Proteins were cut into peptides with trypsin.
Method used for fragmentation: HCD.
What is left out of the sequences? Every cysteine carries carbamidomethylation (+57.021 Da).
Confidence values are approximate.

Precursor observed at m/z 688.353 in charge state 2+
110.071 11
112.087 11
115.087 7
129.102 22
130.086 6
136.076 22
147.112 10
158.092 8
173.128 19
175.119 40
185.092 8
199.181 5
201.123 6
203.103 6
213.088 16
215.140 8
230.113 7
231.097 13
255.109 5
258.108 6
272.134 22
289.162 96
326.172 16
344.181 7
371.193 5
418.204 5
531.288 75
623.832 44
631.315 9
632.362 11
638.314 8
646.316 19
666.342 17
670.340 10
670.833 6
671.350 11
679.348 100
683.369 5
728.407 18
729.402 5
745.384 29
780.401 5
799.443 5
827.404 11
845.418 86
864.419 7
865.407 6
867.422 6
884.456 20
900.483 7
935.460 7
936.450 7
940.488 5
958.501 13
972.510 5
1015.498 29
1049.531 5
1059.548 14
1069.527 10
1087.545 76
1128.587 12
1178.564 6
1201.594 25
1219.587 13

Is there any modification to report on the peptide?
No, none.

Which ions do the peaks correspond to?
y1 +R = 175.119, y2 +N = 289.162, y3 +E = 418.204, y4 +L = 531.288, y5 +D = 646.316, y6 +V = 745.384, y10++ = 623.832, b2 +ET = 231.097, b3 +L = 344.181, b7 = 845.418, b8 +L = 958.501, b9 +E = 1087.545, b10 +N = 1201.594, y1-NH3 = 158.092, y2-NH3 = 272.134, y7-NH3 = 884.456, y8-NH3 = 1015.498, y9-NH3 = 1128.587, b2-H2O = 213.088, b3-H2O = 326.172, b7-H2O = 827.404, b8-H2O = 940.488, b9-H2O = 1069.527, a2 = 203.103, a9 = 1059.548, parent-H2O++ = 679.348, int TL = 215.140, immonium R-NH3 = 112.087

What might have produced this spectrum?
  ETLMRVDLENR (confidence 0.99)

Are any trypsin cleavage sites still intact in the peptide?
The number of missed sites is 1: after R5.

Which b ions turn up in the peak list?
b2, b3, b7, b8, b9 and b10.